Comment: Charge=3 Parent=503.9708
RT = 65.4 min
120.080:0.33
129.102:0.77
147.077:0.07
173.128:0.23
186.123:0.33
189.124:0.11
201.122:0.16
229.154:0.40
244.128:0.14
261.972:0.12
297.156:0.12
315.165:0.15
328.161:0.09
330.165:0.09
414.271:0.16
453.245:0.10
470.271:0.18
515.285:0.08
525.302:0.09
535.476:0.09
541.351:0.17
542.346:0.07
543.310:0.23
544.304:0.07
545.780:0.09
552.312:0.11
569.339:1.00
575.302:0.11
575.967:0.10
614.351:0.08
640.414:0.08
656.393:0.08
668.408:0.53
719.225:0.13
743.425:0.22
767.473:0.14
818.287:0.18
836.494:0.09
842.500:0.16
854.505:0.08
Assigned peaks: 229.154 (y2), 414.271 (y4), 543.310 (y5), 656.393 (y6), 743.425 (y7), 842.500 (y8), 470.271 (b5), 569.339 (b6), 668.408 (b7), 767.473 (b8), 854.505 (b9), 525.302 (y5-H2O), 453.245 (b5-NH3), 552.312 (b6-NH3), 836.494 (b9-H2O), 640.414 (a7), 173.128 (internal SL-CO), 186.123 (internal GK), 201.122 (internal SL), 297.156 (internal EGK-H2O), 315.165 (internal EGK), 328.161 (internal GGNV), 330.165 (internal SLE)
Peptide candidates:
1. KLGGNVVVSLEGKPL (secure, 99%)
Theoretical neutral mass: 1508.8926 Da; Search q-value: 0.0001; Taxon: Homo sapiens; Precursor neutral mass: 1508.891 Da; Residues the ladder does not order: K1-N5, G12-K13, P14-L15

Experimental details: The analysed material came from Homo sapiens. Sample conditions: material: frontal cortex; clinical group: Alzheimer's disease. The digesting enzyme was Lys-N. For these measurements the instrument was Orbitrap Eclipse and fragmentation was done by HCD.